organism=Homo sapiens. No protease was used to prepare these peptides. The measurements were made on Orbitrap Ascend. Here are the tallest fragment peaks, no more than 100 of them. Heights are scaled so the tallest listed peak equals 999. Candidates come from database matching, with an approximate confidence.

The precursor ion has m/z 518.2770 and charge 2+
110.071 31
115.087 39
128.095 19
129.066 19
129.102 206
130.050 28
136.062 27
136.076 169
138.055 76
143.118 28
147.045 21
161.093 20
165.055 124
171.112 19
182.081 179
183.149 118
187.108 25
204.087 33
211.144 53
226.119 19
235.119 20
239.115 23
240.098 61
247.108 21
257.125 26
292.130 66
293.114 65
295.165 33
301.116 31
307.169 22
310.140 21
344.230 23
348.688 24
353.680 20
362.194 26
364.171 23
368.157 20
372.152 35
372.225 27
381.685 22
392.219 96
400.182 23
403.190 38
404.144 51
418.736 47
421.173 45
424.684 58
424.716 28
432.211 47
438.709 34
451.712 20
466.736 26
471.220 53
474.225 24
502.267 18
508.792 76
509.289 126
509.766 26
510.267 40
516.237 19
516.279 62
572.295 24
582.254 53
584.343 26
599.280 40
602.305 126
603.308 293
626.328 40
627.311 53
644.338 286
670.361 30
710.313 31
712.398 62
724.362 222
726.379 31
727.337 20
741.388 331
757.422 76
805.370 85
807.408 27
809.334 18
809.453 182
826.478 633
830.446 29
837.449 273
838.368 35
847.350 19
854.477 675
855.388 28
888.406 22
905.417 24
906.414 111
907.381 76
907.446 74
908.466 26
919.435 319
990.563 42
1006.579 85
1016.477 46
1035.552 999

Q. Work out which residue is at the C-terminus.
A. It is tyrosine (Y).

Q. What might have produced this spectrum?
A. KSKGDQPLY (confidence 99%)

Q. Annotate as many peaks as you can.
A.
136.08	imm Y
182.08	y1
295.17	y2
301.12	int. GDQ
344.23	b3
362.19	b7-18^2
392.22	y3
418.74	b8-18^2
502.27	y4-18
509.77	precursor-17^2
516.28	b5
626.33	b6-18
627.31	b6-17
644.34	b6
724.36	b7-17
741.39	b7
826.48	a8
837.45	b8-17
854.48	b8
907.45	y8
1035.55	precursor